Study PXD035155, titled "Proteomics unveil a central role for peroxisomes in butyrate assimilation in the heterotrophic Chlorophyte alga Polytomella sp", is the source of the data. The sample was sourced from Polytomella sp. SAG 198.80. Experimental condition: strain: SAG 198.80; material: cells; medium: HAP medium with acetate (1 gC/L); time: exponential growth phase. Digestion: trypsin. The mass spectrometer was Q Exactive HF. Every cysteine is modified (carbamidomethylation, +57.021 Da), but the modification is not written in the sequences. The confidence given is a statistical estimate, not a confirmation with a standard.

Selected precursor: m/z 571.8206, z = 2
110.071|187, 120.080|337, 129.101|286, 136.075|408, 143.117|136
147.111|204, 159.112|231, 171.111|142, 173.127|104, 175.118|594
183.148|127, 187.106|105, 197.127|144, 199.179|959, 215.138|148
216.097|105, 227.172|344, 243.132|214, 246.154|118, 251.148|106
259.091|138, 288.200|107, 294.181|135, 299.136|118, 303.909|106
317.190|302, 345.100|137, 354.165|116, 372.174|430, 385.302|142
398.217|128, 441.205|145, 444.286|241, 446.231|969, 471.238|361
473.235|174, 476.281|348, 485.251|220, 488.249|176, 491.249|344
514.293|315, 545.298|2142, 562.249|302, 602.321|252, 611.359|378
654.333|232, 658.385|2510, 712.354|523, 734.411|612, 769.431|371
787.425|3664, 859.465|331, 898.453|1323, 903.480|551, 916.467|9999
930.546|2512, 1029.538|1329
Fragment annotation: 175.118 = y1 +R | 246.154 = y2 +A | 317.190 = y3 +A | 446.231 = y4 +E | 545.298 = y5 +V | 658.385 = y6 +L | 787.425 = y7 +E | 916.467 = y8 +E | 1029.538 = y9 +L | 227.172 = b2 +LL | 485.251 = b4 +EE | 898.453 = y8-H2O | 199.179 = a2 | 215.138 = internal LE-CO | 243.132 = internal LE | 259.091 = internal EE | 354.165 = internal LEE-H2O | 372.174 = internal LEE | 471.238 = internal EELV
First choice: LLEELVEAAR, probability 99%
Modified residues: none; Elemental formula: C50H87N13O17; Calculated mass: 1141.6343 Da; Protein: BCS1 N-terminal domain-containing protein (PPAR00522_LOCUS8688, A0A7S0YIH0); Location: 184-193; Precursor neutral mass: 1141.627 Da; Order not shown by the fragments: none